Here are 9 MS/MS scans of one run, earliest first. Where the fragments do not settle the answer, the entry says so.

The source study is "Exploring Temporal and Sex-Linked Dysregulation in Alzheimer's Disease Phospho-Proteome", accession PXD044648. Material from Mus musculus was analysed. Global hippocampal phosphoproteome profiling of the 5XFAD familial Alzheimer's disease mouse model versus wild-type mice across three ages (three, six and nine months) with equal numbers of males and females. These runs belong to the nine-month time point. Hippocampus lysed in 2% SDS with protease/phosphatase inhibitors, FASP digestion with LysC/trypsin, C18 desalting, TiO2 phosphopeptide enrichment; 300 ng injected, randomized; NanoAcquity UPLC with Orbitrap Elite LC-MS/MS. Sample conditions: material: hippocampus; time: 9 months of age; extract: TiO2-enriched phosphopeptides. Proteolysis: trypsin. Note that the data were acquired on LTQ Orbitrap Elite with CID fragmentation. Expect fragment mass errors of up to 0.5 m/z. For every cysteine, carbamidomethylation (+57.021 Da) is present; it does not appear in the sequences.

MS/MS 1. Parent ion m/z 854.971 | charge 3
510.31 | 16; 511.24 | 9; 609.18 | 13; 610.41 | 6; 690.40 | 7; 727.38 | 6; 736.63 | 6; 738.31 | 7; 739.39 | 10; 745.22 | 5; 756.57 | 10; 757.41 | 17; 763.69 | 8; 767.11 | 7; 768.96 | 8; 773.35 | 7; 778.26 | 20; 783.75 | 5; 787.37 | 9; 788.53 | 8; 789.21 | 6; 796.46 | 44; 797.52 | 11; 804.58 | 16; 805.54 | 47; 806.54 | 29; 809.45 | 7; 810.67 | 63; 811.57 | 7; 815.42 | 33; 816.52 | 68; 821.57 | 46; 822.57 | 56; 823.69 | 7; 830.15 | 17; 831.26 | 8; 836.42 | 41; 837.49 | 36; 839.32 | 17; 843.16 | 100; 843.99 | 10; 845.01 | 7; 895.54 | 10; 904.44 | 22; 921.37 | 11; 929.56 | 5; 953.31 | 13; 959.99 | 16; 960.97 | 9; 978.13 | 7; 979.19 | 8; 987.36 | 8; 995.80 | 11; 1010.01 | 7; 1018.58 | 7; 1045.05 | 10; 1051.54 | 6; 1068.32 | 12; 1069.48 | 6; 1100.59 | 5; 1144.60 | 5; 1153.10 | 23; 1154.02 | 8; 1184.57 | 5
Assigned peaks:
mz,ion
609.18,y_5
738.31,y_6 +E
839.32,y_7 +T
953.31,y_8 +N
1068.32,y_9 +D
987.36,y_16++
1045.05,y_17++ +D
1153.10,y_19++ +SE
768.96,y_19+++
805.54,b_13++
995.80,y_17-H3PO4++
756.57,b_13-H3PO4++
822.57,precursor-H3PO4+++
1069.48,y_9 13C
Putative peptide: EESEDDQNHS[Phospho]DEDNTEVS[Phospho]PVK
P(correct): 0.65
Not ruled out: EES[Phospho]EDDQNHSDEDNTEVS[Phospho]PVK [0.35]

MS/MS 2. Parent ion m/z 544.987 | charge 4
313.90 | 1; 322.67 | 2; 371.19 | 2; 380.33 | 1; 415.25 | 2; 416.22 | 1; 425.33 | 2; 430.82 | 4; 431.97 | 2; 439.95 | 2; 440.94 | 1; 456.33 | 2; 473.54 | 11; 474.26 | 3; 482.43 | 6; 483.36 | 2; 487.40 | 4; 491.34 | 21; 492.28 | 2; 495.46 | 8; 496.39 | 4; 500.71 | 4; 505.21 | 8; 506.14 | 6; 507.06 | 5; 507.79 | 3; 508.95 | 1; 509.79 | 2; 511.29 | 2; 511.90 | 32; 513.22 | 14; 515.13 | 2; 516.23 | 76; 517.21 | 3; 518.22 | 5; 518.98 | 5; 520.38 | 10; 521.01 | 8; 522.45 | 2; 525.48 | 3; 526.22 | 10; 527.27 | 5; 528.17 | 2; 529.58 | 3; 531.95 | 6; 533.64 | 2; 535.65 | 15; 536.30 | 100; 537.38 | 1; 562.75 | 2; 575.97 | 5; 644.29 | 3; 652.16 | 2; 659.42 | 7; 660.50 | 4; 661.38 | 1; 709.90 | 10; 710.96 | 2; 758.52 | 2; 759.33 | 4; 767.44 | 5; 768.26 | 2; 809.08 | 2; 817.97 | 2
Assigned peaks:
mz,ion
425.33,y_3 +HIR
709.90,y_12++
473.54,y_12+++
767.44,y_13++ +D
511.90,y_13+++
817.97,y_14++ +T
415.25,b_3 +REE
644.29,b_5 +QT
513.22,y_14-H3PO4+++
526.22,b_4-NH3
527.27,b_4-NH3 13C
Putative peptide: REEQTDTSDGES[Phospho]VTHHIR
P(correct): 0.55
Not ruled out: REEQTDTSDGESVT[Phospho]HHIR [0.30]; REEQTDTS[Phospho]DGESVTHHIR [0.10]

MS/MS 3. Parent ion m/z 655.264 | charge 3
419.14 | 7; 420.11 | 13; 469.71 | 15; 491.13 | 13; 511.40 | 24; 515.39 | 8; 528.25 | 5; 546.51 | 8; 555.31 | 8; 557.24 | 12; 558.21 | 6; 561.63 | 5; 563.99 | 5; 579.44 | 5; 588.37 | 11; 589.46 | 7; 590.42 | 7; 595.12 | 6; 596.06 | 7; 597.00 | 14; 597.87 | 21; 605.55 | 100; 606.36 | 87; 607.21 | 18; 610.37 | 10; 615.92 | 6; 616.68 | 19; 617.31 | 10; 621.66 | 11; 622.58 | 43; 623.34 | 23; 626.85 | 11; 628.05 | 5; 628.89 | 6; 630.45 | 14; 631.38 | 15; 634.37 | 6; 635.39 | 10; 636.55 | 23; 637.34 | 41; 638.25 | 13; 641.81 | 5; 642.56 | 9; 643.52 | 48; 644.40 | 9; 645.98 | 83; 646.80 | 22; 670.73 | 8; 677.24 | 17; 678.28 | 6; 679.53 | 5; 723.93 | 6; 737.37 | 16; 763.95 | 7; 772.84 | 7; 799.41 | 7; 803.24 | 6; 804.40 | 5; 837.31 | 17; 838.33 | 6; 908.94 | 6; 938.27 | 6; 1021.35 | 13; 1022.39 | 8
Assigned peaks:
mz,ion
420.11,y_4
491.13,y_5 +A
677.24,y_7 +AD
837.31,y_8 +C
469.71,y_9++ +T
799.41,y_15++
737.37,b_13++
772.84,b_14++ +A
515.39,b_10-H3PO4++
595.12,b_11-H3PO4++
635.39,b_11-H2O++
723.93,b_14-H3PO4++
622.58,precursor-H3PO4+++
678.28,y_7 13C
838.33,y_8 13C
Putative peptide: AKS[Phospho]PSSDSWTCADASTGR
P(correct): 0.60
Not ruled out: AKSPSSDS[Phospho]WTCADASTGR [0.15]; AKSPS[Phospho]SDSWTCADASTGR [0.05]; AKSPSS[Phospho]DSWTCADASTGR [0.05]

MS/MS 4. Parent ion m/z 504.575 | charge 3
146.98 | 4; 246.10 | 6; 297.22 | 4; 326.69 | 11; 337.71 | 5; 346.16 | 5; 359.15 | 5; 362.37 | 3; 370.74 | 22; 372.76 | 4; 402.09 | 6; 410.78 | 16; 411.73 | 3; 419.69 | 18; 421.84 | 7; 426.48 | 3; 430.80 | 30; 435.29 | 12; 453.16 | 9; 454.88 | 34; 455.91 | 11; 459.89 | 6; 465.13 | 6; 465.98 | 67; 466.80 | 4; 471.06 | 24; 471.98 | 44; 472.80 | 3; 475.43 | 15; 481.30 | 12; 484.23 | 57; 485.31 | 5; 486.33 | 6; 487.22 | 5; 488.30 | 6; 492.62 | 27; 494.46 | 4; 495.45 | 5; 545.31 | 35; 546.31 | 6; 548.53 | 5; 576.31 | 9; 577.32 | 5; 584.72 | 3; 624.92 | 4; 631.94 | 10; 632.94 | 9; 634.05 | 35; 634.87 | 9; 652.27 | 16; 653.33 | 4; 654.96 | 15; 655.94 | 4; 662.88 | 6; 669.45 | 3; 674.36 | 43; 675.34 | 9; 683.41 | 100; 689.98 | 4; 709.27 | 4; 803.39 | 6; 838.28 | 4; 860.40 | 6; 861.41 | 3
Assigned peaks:
mz,ion
146.98,y_1 +K
246.10,y_2 +V
359.15,y_3 +L
488.30,y_4 +E
545.31,y_5 +G
674.36,y_6 +E
337.71,y_6++
803.39,y_7 +E
860.40,y_8 +G
430.80,y_8++
481.30,y_9++ +T
652.27,b_5
326.69,b_5++
709.27,b_6 +G
838.28,b_7 +E
419.69,b_7++
484.23,b_8++ +E
634.05,b_11++ +GEL
683.41,b_12++ +V
453.16,b_4-H3PO4
370.74,b_7-H3PO4++
410.78,b_7-H2O++
435.29,b_8-H3PO4++
475.43,b_8-H2O++
584.72,b_11-H3PO4++
471.98,precursor-H3PO4+++
546.31,y_5 13C
653.33,b_5 13C
675.34,y_6 13C
861.41,y_8 13C
Putative peptide: RNS[Phospho]LTGEEGELVK
P(correct): 0.95
Not ruled out: none close
Modifications: phosphorylation on S3 | Theoretical neutral mass: 1510.7029 Da | Explained intensity: 63%

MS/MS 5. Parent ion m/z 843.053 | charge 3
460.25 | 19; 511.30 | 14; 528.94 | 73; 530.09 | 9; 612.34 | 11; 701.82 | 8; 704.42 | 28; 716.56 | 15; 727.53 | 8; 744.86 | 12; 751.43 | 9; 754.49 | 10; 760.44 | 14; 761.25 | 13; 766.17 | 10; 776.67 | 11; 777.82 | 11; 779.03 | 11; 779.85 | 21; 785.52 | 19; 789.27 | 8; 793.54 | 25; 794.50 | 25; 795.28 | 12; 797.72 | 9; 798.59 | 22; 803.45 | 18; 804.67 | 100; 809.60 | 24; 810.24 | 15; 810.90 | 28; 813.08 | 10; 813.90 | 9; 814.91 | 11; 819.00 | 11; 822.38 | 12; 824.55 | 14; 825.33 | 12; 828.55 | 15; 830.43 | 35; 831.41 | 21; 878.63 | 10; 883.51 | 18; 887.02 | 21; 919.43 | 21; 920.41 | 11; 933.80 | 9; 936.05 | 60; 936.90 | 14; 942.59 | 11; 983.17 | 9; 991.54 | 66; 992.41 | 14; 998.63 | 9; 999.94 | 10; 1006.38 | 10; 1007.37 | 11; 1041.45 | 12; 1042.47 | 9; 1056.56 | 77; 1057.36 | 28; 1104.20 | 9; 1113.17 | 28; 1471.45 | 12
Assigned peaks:
mz,ion
716.56,y_6
1056.56,y_9 +PKD
528.94,y_9++
701.82,y_12++ +TED
744.86,y_13++ +S
828.55,y_14++ +S[Phospho]
936.05,y_16++ +SQ
999.94,y_17++ +Q
1113.17,y_19++ +LL
1471.45,b_14
887.02,y_16-H3PO4++
511.30,b_6-H2O
Putative peptide: SGSALLQSQS[Phospho]STEDPKDEPTELK
P(correct): 0.30
Not ruled out: SGSALLQSQSS[Phospho]TEDPKDEPTELK [0.25]; SGSALLQS[Phospho]QSSTEDPKDEPTELK [0.20]; SGSALLQSQSST[Phospho]EDPKDEPTELK [0.10]

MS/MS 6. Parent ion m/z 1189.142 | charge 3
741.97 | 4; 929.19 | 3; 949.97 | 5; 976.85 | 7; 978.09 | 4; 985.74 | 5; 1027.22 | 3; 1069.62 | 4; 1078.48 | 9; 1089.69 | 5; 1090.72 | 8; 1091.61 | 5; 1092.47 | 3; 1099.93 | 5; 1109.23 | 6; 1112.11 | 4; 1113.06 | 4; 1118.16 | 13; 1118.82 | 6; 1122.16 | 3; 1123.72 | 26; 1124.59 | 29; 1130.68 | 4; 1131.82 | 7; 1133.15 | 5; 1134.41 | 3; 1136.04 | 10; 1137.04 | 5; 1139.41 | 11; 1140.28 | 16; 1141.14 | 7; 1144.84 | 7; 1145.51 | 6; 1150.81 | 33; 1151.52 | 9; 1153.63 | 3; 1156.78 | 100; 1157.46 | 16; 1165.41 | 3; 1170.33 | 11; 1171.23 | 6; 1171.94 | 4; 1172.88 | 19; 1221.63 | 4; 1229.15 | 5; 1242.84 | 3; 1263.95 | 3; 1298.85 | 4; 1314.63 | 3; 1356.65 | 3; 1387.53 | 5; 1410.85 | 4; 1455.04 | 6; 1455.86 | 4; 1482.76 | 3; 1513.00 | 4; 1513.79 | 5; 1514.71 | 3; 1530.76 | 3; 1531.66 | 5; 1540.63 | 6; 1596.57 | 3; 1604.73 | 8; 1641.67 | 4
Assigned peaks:
mz,ion
1596.57,y_14
1513.79,b_14
949.97,b_17++ +QQE
1078.48,b_20++ +AGE
1136.04,b_21++ +D
1229.15,b_23++ +SV
1118.16,y_20-H2O++
1604.73,b_30-H3PO4++
1156.78,precursor-H3PO4+++
1514.71,b_14 13C
Putative peptide: GQDNQDSSHQESSLQQEAGEDSVS[Phospho]S[Phospho]GETVELK
P(correct): 0.35
Not ruled out: GQDNQDSSHQESSLQQEAGEDSVS[Phospho]SGET[Phospho]VELK [0.25]; GQDNQDSSHQESSLQQEAGEDSVSS[Phospho]GET[Phospho]VELK [0.25]; none of these [0.15]

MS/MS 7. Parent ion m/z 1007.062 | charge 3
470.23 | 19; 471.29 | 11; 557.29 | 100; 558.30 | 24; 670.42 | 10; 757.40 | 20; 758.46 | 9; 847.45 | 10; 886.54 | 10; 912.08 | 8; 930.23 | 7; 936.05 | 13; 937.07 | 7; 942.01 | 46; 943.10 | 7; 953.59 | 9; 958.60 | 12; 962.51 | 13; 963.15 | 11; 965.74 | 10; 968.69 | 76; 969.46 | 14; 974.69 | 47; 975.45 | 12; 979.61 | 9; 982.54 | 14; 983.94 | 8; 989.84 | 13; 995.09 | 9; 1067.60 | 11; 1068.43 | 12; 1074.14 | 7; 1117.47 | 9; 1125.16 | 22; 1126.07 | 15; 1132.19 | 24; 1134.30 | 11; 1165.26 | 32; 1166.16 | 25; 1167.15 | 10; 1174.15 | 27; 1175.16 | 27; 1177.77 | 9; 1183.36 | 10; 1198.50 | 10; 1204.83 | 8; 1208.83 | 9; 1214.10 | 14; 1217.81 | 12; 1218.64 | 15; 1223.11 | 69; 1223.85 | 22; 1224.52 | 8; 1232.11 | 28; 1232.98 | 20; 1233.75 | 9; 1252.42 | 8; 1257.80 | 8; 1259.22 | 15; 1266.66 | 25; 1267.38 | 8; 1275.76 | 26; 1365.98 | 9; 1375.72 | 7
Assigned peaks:
mz,ion
470.23,y_4
557.29,y_5 +S
670.42,y_6 +I
757.40,y_7 +S
886.54,y_8 +E
847.45,y_14++
912.08,y_15++ +E
968.69,y_24+++
1068.43,b_9
1232.11,b_20++
1275.76,b_21++ +S
1223.11,b_20-H2O++
1266.66,b_21-H2O++
1067.60,b_17++ or y_18-H2O++
1132.19,b_18++ or y_19-H2O++
974.69,precursor-H3PO4+++
558.30,y_5 13C
758.46,y_7 13C
Putative peptide: DHFPIEEAEEEDTS[Phospho]S[Phospho]QEESISPTPR
P(correct): 0.40
Not ruled out: DHFPIEEAEEEDT[Phospho]SS[Phospho]QEESISPTPR [0.30]; DHFPIEEAEEEDT[Phospho]S[Phospho]SQEESISPTPR [0.20]

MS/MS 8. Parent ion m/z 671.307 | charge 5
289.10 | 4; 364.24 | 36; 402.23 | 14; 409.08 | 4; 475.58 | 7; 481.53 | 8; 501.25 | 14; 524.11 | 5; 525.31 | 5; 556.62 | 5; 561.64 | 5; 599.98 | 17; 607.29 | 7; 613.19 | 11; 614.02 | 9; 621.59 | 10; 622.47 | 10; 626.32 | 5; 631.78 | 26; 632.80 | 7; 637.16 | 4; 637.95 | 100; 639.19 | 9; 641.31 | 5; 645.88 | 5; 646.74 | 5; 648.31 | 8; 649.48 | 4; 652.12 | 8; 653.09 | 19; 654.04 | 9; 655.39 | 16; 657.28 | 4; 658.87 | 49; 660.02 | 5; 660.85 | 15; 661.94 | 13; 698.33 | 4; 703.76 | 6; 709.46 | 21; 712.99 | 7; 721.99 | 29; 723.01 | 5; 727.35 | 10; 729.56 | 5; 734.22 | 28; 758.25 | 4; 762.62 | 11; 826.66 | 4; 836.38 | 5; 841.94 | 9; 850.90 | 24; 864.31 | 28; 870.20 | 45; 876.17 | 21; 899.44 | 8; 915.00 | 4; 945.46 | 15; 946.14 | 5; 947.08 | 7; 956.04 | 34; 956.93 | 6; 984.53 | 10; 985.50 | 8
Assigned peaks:
mz,ion
289.10,y_2 +NR
402.23,y_3 +L
501.25,y_4 +V
727.35,y_6 +PE
364.24,y_6++
876.17,b_9
850.90,b_16++
899.44,b_17++ +P
956.04,b_18++ +L
613.19,y_5-NH3
841.94,b_16-H2O++
721.99,y_13++ or y_20-H2O+++
Putative peptide: LDGETASDSES[Phospho]RAETAPLPTSVDDTPEVLNR
P(correct): 0.40
Not ruled out: LDGETASDSESRAET[Phospho]APLPTSVDDTPEVLNR [0.20]; LDGETAS[Phospho]DSESRAETAPLPTSVDDTPEVLNR [0.10]; LDGETASDS[Phospho]ESRAETAPLPTSVDDTPEVLNR [0.10]; none of these [0.20]

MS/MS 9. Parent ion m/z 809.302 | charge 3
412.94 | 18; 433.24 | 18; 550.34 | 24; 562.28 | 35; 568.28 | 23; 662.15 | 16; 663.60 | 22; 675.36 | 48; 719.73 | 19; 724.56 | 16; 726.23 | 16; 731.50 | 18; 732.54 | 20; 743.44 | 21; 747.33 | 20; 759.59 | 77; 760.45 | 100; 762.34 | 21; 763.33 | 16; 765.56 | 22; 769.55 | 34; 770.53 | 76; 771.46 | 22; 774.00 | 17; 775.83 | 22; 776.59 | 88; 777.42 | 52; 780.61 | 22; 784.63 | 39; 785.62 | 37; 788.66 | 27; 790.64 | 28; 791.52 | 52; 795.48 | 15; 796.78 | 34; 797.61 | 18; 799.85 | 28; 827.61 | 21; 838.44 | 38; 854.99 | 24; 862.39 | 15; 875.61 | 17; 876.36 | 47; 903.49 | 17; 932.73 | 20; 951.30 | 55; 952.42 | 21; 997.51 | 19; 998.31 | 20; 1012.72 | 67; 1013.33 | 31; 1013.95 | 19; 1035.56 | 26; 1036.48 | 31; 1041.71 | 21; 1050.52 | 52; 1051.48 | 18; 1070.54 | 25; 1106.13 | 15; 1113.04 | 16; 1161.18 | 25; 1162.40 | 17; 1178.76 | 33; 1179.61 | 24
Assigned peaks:
mz,ion
433.24,y_3 +EER
562.28,y_4 +E
675.36,y_5 +L
1070.54,y_17++
876.36,b_14++
997.51,b_16++ +LE
568.28,b_5-H2O
951.30,b_8-H2O
827.61,b_14-H3PO4++
788.66,y_6 or y_13-H3PO4++
1012.72,y_16++ or b_17-H3PO4++
776.59,precursor-H3PO4+++
952.42,b_8-H2O 13C
Putative peptide: [Acetyl]-MLDPSS[Phospho]SEEES[Phospho]DEILEEER
P(correct): 0.20
Not ruled out: [Acetyl]-MLDPS[Phospho]S[Phospho]SEEESDEILEEER [0.15]; [Acetyl]-MLDPSS[Phospho]S[Phospho]EEESDEILEEER [0.15]; [Acetyl]-MLDPS[Phospho]SS[Phospho]EEESDEILEEER [0.15]; none of these [0.35]